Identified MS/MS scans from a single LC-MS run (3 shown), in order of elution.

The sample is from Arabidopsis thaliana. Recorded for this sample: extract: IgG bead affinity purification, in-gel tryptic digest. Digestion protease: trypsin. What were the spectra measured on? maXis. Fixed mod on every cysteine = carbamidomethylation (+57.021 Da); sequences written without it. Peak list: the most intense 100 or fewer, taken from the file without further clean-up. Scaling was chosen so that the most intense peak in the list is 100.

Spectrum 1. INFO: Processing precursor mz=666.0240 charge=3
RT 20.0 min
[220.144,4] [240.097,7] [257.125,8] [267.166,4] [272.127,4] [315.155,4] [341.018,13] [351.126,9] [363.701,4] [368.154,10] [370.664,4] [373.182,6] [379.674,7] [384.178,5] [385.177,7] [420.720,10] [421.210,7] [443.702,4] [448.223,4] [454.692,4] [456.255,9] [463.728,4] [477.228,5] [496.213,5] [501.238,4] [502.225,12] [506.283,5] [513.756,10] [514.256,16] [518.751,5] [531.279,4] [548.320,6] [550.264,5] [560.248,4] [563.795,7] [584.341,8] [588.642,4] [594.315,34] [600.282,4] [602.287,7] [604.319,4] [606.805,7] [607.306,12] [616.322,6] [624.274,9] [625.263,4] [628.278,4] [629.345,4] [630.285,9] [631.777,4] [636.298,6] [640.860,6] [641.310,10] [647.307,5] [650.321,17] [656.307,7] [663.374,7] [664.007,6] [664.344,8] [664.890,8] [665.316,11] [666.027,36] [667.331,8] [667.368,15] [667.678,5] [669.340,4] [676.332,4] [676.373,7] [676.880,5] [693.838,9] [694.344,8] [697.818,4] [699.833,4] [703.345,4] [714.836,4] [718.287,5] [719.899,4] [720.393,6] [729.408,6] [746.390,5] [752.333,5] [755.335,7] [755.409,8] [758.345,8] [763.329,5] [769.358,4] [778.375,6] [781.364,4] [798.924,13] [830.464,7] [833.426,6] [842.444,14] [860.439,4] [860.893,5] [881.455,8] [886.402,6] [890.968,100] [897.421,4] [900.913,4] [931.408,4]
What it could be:
* SKPSSASANAPPTLRPASTR (90%)
Fragment annotation: 890.97 y18++, 666.03 precursor+++, 594.32 y18+++, 514.26 y5-NH3, 842.44 y17++, 798.92 y16++, 257.13 int(ANA), 755.41 y15++, 676.37 y13++, 640.86 y12++, 548.32 y10++, 833.43 y17-H2O++, 746.39 y15-H2O++, 676.88 y13++ iso1, 531.28 y5, 719.90 y14++

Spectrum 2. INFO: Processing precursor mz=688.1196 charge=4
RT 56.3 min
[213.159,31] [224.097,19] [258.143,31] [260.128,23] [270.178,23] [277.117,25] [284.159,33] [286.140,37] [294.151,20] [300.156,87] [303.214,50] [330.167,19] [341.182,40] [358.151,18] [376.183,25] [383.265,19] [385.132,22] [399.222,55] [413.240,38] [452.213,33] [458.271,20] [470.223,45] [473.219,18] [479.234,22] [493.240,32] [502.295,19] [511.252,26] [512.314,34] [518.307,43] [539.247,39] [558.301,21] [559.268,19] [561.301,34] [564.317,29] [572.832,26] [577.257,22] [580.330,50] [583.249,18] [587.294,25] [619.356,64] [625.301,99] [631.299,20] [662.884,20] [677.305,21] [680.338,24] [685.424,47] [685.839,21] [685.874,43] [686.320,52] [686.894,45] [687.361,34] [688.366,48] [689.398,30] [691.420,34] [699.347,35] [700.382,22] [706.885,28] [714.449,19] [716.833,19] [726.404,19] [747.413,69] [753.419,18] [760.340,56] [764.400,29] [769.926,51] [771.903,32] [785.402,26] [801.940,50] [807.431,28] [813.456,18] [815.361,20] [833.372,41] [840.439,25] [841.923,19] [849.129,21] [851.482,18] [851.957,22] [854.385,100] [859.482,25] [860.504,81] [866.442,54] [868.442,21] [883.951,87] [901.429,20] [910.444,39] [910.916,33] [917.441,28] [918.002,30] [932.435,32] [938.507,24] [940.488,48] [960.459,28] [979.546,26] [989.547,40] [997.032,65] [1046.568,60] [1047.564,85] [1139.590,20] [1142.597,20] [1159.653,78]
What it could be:
* VASTIDAVLLSHPDTLHIGALPYAM(ox)K (99%)
Fragment annotation: 625.30 y5, 300.16 int(IDA), 883.95 y16++, 997.03 y18++, 1046.57 y19++, 399.22 int(IDAV), 866.44 y8, 940.49 y17++, 341.18 b4-H2O, 286.14 int(DAV), 561.30 y5-CH4SO, 771.90 y14++, 258.14 b3, 979.55 y9, 587.29 b6, 840.44 y15++, 277.12 y2-NH3, 868.44 b25+++, 294.15 y2, 1139.59 y21++, 330.17 int(TID)

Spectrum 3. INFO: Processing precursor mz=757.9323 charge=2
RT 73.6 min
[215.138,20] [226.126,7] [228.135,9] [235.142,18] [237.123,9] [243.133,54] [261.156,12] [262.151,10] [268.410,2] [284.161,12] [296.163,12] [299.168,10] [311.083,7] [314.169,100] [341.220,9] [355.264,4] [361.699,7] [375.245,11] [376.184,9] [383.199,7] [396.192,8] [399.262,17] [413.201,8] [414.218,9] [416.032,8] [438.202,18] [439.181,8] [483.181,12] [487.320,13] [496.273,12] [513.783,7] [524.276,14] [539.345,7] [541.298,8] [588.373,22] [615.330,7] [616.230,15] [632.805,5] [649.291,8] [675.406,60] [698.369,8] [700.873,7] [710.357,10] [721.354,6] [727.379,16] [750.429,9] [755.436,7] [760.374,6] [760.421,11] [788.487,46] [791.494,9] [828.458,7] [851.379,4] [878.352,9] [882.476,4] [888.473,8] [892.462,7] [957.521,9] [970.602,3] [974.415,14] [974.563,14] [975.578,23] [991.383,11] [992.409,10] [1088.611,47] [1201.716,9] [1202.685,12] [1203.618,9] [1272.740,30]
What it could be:
* IEALNWISTLLNK (99%)
Fragment annotation: 314.17 b3, 675.41 y6, 243.13 b2, 1088.61 y9, 788.49 y7, 1272.74 y11, 588.37 y5, 215.14 a2, 727.38 b6, 974.56 y8, 524.28 b5-NH3, 487.32 y4, 296.16 b3-H2O, 261.16 y2, 710.36 b6-NH3, 228.14 int(LN), 341.22 int(LLN), 541.30 b5